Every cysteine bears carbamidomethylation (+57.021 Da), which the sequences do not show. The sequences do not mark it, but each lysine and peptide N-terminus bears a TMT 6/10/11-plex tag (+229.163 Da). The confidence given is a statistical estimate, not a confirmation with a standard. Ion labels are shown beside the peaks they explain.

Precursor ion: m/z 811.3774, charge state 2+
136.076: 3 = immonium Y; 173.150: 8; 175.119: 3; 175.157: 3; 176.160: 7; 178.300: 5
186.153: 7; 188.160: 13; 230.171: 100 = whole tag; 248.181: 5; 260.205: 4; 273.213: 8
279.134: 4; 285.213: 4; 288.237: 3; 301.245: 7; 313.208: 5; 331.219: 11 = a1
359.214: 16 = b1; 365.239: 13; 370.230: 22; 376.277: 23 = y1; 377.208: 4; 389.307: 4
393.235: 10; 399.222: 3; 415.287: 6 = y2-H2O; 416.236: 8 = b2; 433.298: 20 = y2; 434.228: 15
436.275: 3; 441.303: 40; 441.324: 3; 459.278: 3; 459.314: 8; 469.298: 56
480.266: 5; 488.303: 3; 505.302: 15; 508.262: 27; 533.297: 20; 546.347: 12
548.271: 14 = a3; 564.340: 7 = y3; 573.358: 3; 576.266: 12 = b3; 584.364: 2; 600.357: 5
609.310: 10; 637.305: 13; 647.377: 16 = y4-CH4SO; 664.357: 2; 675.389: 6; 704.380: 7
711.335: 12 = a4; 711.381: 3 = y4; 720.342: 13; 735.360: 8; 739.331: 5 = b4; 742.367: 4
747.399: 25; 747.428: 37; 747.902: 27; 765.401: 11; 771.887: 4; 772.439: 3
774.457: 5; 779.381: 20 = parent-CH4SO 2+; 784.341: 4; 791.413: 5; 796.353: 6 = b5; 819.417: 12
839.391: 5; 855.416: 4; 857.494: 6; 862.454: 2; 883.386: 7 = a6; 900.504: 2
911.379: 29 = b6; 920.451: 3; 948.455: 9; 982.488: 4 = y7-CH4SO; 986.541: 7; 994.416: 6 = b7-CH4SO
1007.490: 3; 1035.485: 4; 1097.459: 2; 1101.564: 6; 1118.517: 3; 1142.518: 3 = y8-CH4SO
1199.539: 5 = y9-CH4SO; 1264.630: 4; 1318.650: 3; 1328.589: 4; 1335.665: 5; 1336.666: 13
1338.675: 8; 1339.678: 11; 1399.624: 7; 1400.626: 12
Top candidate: EGCYGDM[Oxidation]MGK
Match confidence: confident, 98%
Could also be: none
Molecular formula: C61[13C]8H110N14[15N]2O22S3 | Calculated monoisotopic mass: 1620.7352 Da | Backbone bonds with an ion: 9 of 9 | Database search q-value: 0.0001 | From protein: Versican core protein (Vcan, Q62059) | Location: 215-224 | Taxon: Mus musculus | Precursor neutral mass: 1620.740 Da

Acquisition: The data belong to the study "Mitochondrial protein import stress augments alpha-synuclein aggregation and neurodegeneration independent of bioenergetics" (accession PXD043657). Derived from Mus musculus. The proteins had been digested by trypsin. The measurements were made on Orbitrap Fusion Lumos.